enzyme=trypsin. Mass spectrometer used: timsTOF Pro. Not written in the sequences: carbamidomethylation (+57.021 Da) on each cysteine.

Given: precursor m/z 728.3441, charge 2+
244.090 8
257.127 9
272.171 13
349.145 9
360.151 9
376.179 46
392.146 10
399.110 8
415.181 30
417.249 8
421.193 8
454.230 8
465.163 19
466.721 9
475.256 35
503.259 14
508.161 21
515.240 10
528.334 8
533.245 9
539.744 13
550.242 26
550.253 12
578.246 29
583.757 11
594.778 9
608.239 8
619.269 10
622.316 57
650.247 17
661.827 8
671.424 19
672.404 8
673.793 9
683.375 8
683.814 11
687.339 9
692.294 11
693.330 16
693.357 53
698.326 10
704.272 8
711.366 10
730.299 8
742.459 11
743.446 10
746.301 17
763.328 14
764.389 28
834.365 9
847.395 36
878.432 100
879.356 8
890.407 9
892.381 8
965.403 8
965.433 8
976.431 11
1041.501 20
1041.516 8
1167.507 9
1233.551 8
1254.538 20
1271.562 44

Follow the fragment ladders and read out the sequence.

The precursor has m/z 728.3441 and charge 2+, which gives a neutral mass of 1454.674 Da.

Reading the y ions from the C-terminus, with water plus a proton (19.018) as the start:
y? 376.179: +357.161 = an open gap
y? 475.256: +99.077 = V
y? 622.316: +147.060 = F
y? 693.357: +71.041 = A
y? 764.389: +71.032 = A
y? 878.432: +114.043 = N
y? 1041.501: +163.069 = Y
y? 1271.562: +230.061 = possibly D + D
Taking the last y ion from MH+ leaves 184.12 = a gap that could be A + L/I

The b ions, taken from the N-terminus, build up from a proton (1.007):
b? 415.181: +414.174 = an open gap
b? 578.246: +163.065 = Y
b? 692.294: +114.048 = N
b? 763.328: +71.034 = A
b? 834.365: +71.037 = A

Partial sequence: [184.12 Da][230.061 Da]YNAAFV[357.161 Da].

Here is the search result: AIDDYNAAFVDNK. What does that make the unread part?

AI accounts for the 184.12 gap (calc. 184.121).
DD accounts for the 230.061 gap (calc. 230.054).
DNK accounts for the 357.161 gap (calc. 357.165).
Its calculated mass is 1454.668 Da, and the precursor gives 1454.674.

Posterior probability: 99%
Assignments: 878.432 [y8]; 622.316 [y5]; 693.357 [y6]; 376.179 [y3]; 1271.562 [y11]; 475.256 [y4]; 415.181 [b4]; 578.246 [b5]; 764.389 [y7]; 1041.501 [y9]; 1254.538 [y11-NH3]; 746.301 [b7-NH3]; 763.328 [b7]; 550.253 [a5]; 692.294 [b6]; 683.814 [y12-H2O^2]; 834.365 [b8]